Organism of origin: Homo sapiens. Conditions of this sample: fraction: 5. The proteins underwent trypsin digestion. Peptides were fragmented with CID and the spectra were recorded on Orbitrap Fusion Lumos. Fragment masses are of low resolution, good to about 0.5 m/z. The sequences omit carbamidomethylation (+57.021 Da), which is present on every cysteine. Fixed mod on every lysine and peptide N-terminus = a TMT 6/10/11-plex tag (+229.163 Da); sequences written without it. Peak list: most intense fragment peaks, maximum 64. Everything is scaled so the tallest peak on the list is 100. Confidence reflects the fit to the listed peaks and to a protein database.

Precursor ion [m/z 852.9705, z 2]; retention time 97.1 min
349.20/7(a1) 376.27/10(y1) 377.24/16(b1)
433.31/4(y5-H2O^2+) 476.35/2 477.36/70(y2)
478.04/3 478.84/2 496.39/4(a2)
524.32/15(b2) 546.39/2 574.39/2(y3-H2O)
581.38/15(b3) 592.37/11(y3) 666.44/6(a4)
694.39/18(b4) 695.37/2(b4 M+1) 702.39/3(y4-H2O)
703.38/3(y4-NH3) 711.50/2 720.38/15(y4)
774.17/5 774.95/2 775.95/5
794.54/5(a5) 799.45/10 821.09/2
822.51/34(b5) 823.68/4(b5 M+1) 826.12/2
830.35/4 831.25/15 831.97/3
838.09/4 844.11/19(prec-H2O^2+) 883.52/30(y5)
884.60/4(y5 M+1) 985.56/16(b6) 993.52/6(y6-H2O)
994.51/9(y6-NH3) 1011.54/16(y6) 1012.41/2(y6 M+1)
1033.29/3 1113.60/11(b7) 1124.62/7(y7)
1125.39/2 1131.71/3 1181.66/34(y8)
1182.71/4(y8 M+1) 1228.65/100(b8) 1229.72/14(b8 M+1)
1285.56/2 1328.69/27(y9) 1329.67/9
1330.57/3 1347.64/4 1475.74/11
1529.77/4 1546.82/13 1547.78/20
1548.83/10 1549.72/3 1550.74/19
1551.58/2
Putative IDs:
1) FFGLQYQDTK [high]
Chemical formula: C75[13C]8H123N15[15N]2O21
Error: -1.4 ppm
Share of listed intensity explained: 76%
Bond coverage: 9 of 9
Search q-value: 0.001
Observed mass: 1703.926 Da